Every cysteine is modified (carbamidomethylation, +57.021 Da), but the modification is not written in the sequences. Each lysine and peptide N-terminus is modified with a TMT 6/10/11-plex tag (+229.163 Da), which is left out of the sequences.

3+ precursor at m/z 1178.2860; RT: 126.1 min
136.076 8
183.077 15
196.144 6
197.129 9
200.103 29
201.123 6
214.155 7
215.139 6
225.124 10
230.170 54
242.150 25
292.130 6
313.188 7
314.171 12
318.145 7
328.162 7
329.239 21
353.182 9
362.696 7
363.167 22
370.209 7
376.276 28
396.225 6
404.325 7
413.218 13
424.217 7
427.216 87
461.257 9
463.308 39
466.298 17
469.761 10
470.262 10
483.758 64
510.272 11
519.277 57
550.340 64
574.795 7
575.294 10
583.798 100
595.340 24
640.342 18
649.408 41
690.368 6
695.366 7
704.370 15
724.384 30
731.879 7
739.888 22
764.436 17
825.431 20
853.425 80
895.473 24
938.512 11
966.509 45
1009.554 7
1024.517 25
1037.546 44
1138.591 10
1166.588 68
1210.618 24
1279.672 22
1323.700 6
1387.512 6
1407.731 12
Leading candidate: VHEEEIAELQAQIQYAQISVEMDVSSK, very high
Backbone bonds with an ion: 20 of 26
Explained peaks:
376.276 y1
463.308 y2
550.340 y3
649.408 y4
764.436 y5
895.473 y6
1024.517 y7
1210.618 y9
1323.700 y10
329.239 b1
466.298 b2
595.340 b3
724.384 b4
362.696 b4^2+
853.425 b5
427.216 b5^2+
966.509 b6
483.758 b6^2+
1037.546 b7
519.277 b7^2+
1166.588 b8
583.798 b8^2+
1279.672 b9
640.342 b9^2+
1407.731 b10
704.370 b10^2+
739.888 b11^2+
510.272 b7-H2O^2+
574.795 b8-H2O^2+
695.366 b10-H2O^2+
825.431 a5
938.512 a6
1009.554 a7
1138.591 a8
200.103 int(QA)
201.123 int(IS)
214.155 int(LQ-CO)
242.150 int(LQ)
292.130 int(QY)
313.188 int(LQA)
314.171 int(EIA)
328.162 int(QAQ)
363.167 int(QYA)
370.209 int(QIQ)
136.076 imm Y
230.170 intact tag
575.294 b8-H2O^2+ 13C

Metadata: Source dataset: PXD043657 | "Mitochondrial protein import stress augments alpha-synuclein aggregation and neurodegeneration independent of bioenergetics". Sample organism: Mus musculus. Cleaved with trypsin. Run on Orbitrap Fusion Lumos.